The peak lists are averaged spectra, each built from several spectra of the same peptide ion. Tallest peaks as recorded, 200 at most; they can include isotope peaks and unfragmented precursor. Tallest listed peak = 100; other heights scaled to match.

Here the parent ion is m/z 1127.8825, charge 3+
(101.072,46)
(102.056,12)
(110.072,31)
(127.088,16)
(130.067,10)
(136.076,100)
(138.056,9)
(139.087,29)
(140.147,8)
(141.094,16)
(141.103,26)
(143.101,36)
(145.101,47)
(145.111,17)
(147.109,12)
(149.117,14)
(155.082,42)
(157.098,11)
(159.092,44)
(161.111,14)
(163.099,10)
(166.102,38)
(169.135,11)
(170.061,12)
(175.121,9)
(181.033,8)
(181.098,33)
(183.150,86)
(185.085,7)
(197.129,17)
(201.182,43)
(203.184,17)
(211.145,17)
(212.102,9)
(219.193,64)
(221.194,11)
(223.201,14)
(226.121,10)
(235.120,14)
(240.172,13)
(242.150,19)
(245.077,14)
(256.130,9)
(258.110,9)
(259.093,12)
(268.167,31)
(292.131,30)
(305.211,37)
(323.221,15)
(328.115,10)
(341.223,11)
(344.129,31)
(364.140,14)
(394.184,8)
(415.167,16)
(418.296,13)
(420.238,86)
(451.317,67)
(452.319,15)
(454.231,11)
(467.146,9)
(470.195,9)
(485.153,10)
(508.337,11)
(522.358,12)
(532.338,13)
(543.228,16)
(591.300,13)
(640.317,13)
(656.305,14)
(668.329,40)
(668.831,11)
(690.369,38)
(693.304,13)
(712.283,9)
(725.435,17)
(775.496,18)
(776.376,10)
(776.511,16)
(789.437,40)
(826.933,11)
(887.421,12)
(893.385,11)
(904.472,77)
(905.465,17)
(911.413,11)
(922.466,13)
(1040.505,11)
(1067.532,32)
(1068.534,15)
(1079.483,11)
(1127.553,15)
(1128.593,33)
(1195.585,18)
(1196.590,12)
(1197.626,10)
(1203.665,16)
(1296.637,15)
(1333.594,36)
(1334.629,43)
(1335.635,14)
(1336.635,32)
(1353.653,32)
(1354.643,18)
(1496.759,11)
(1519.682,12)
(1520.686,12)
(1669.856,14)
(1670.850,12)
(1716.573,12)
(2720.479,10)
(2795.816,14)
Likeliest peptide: (+304.21)-N(+0.98)GNVVDYQTGPIIWGEPGTN(+0.98)GQHAFYQL
Match probability: 0.90
Other candidates: none in contention
PTMs: an iTRAQ 8-plex tag on the N-terminus, deamidation on N1 and deamidation on N20
Bond coverage: 11 of 27
Protein: Glucose-6-phosphate isomerase (pgi, P0A6T1)
Protein positions: 364-391
Species: Escherichia coli
Peak identities:
m/z 136.076: imm. Y
m/z 420.238: b1
m/z 904.472: b6
m/z 101.072: imm. Q
m/z 159.092: imm. W
m/z 789.437: b5
m/z 690.369: b4
m/z 305.211: tag ion
m/z 1333.594: y12
m/z 1336.635: b10-NH3
m/z 1353.653: b10
m/z 1067.532: b7
m/z 268.167: internal GPI
m/z 110.072: imm. H
m/z 242.150: y2-H2O
m/z 1354.643: b10 isotope
m/z 1195.585: b8
m/z 905.465: b6 isotope
m/z 1296.637: b9
m/z 1068.534: b7 isotope
m/z 591.300: b3
m/z 102.056: imm. E
m/z 1520.686: y14 isotope
m/z 1196.590: b8 isotope
m/z 1519.682: y14
m/z 256.130: internal TGP
m/z 470.195: internal WGEP
m/z 394.184: internal GQHA

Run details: Sample from Escherichia coli. Fragmentation used: HCD.